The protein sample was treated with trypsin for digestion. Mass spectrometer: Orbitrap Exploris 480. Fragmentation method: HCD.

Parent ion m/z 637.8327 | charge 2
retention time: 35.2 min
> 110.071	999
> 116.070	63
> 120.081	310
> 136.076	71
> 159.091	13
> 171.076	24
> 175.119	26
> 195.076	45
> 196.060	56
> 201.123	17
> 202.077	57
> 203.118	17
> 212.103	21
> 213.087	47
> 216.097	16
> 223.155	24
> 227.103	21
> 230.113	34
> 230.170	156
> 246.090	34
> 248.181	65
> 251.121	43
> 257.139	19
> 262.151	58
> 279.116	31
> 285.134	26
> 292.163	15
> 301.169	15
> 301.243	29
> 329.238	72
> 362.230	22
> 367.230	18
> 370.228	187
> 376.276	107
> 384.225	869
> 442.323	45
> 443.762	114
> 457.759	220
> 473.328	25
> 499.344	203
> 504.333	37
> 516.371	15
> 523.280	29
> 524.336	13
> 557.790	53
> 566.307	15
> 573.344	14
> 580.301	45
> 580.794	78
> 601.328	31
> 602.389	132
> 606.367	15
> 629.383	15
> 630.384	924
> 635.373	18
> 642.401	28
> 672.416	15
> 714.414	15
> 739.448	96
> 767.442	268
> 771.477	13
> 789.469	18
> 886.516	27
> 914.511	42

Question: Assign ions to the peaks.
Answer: 116.070 = y1; 230.113 = y2; 329.238 = b1; 442.323 = b2; 499.344 = b3; 630.384 = b4; 767.442 = b5; 384.225 = b5^2; 914.511 = b6; 457.759 = b6^2; 523.280 = b7^2; 580.301 = b8^2; 212.103 = y2-H2O; 213.087 = y2-NH3; 301.243 = a1; 602.389 = a4; 739.448 = a5; 886.516 = a6; 246.090 = internal MN; 251.121 = internal FM-CO; 257.139 = internal HF-CO; 279.116 = internal FM; 285.134 = internal HF; 110.071 = imm H; 120.081 = imm F; 230.170 = tag ion

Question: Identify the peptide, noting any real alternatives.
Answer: (tmt)-VIGMHFMNP
How sure: 0.99

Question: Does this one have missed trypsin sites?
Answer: No site was missed.

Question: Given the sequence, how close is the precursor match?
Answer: Since the calculated m/z is 637.8330, the error works out to -0.5 ppm.